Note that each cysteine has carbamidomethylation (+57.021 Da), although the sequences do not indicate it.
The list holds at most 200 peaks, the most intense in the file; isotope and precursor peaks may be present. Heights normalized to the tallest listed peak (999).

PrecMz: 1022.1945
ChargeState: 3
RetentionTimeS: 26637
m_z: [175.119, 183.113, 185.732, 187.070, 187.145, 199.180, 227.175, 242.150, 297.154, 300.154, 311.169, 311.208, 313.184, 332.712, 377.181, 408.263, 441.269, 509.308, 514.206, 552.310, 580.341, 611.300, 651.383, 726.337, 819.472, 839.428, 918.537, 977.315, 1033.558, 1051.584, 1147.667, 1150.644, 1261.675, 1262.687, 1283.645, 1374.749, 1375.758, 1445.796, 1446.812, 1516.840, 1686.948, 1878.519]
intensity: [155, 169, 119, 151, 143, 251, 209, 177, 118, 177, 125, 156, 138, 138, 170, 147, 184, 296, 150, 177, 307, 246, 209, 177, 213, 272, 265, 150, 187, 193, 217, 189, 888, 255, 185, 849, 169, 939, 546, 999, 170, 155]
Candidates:
#1 ILVDIAQSQDAEVGDGTTTVVLLATEFMK | 90%
Modifications: none
Monoisotopic mass: 3063.5686 Da
Explained intensity: 17%
Protein match: T-complex protein 1 subunit eta (TRIADDRAFT_51102, B3SBX6)
Position in protein: 82-110
Peak labels:
y6 726.337
y7 839.428
y9 1051.584
y10 1150.644
b2 227.175
b4 441.269
b12 1283.645
y9-H2O 1033.558
a2 199.180
Further peaks fit a co-eluting peptide: VGTVGLAAIDLDVGEVLVFR (2+), giving y1 175.119, y7 819.472, y8 918.537, y11 1261.675, y12 1374.749, y13 1445.796, y14 1516.840

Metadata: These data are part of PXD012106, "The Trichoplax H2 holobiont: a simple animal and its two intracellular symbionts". Source species: Trichoplax sp. H2. Sample conditions: material: whole animals. The proteins were cleaved with trypsin. Fragmentation: HCD; instrument: Q Exactive.